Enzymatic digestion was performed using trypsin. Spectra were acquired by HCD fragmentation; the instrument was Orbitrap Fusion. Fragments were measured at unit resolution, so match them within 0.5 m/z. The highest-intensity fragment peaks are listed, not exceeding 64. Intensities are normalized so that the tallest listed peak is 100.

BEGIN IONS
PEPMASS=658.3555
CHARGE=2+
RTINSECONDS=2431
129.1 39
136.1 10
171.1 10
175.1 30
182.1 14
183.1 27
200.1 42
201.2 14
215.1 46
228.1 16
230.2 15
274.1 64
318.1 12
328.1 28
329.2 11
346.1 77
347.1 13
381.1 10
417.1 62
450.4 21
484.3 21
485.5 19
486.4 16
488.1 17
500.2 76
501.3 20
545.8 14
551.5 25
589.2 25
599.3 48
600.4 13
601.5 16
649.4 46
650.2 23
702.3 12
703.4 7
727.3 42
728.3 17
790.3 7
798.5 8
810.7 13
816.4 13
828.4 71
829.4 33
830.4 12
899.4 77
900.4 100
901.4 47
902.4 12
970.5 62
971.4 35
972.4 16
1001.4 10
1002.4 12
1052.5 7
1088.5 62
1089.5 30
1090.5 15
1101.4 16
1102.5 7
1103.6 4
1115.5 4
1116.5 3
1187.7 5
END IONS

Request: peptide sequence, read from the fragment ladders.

Precursor m/z = 658.3555, charge = 2+, neutral mass = 1314.696 Da.

y ions, from the C-terminus, starting at water plus a proton (19.018):
y1 175.1: +156.1 = R
y2 274.1: +99.0 = V
y4 500.2: +226.1 = a mass that would fit E + P, or L/I + L/I
y5 599.3: +99.1 = V
y6 727.3: +128.0 = K/Q
y7 828.4: +101.1 = T
y8 899.4: +71.0 = A
y9 970.5: +71.1 = A
y10 1101.4: +130.9 = M
Delta mass, final y ion to intact peptide (MH+): 214.3 = a mass that would fit D + V, or L/I + T

Stepping through the b ions from the N-terminus, beginning from a proton (1.007):
b2 215.1: +214.1 = a mass that would fit D + V, or L/I + T
b3 346.1: +131.0 = M
b4 417.1: +71.0 = A
b5 488.1: +71.0 = A
b6 589.2: +101.1 = T
b8 816.4: +227.2 = a mass that would fit A + R, or K/Q + V, or L/I + N

What the steps support is [214.1]MAAT(K/Q)V[226.1]VR; they leave the rest open.

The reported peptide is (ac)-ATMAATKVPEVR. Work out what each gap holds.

The gap of 214.1 is (ac)-AT, calculated 214.095.
The gap of 226.1 is PE, calculated 226.095.
Its calculated mass is 1314.697 Da, and the precursor gives 1314.696.

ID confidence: 0.99
Fragment assignments:
- 899.4: y8
- 346.1: b3
- 500.2: y4
- 828.4: y7
- 274.1: y2
- 417.1: b4
- 970.5: y9
- 599.3: y5
- 215.1: b2
- 649.4: p-H2O^2
- 727.3: y6
- 971.4: y9 M+1
- 829.4: y7 M+1
- 175.1: y1
- 328.1: b3-H2O
- 551.5: y10^2
- 589.2: b6
- 450.4: y8^2
- 501.3: y4 M+1
- 728.3: y6 M+1
- 488.1: b5
- 1101.4: y10
- 600.4: y5 M+1
- 816.4: b8
- 318.1: a3
- 798.5: b8-H2O
- 1102.5: y10 M+1